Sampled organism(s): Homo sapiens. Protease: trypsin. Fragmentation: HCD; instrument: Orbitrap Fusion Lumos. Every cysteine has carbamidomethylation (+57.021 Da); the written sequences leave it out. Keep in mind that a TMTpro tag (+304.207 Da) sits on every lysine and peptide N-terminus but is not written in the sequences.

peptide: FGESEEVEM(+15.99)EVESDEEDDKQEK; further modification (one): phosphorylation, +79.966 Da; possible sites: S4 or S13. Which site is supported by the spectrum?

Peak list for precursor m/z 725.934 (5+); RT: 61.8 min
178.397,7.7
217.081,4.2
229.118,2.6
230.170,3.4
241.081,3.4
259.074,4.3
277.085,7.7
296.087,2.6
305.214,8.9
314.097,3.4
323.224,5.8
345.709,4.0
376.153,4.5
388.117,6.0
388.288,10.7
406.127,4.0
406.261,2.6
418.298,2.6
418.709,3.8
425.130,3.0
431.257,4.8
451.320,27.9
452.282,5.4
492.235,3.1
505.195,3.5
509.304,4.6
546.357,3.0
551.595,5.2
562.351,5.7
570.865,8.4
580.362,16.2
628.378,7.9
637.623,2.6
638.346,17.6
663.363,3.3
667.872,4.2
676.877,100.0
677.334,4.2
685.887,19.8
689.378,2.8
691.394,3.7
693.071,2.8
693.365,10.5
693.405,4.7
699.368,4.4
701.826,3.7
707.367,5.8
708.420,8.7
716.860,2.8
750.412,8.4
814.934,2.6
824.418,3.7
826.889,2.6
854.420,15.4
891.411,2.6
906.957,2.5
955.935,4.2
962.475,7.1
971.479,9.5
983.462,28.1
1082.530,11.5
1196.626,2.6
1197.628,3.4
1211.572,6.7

The assignment to S13 agrees with b5 at 854.420, b6 at 983.462 and b7 at 1082.530, while the assignment to S4 does not. S13 carries the modification: FGESEEVEM(+15.99)EVES(+79.97)DEEDDKQEK.

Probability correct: 99%
Fragment assignments: y1 (451.320), y2 (580.362), y3 (708.420), y4++ (570.865), y5++ (628.378), y6++ (685.887), y7++ (750.412), y8++ (814.934), b1 (452.282), b2 (509.304), b3 (638.346), b5 (854.420), b6 (983.462), b7 (1082.530), b8 (1211.572), y2-H2O (562.351), y3-NH3 (691.394), y3-H2O++ (345.709), y10-H3PO4++ (906.957), y11-H3PO4++ (971.479), b4-H2O (707.367), int ES (217.081), int EV (229.118), int EM(+15.99)-H2O (259.074), int EM(+15.99) (277.085), int VEM(+15.99) (376.153), int EM(+15.99)E-H2O (388.117), int EM(+15.99)E (406.127), int EVEM(+15.99) (505.195), int DDK (663.363), cleaved tag (305.214)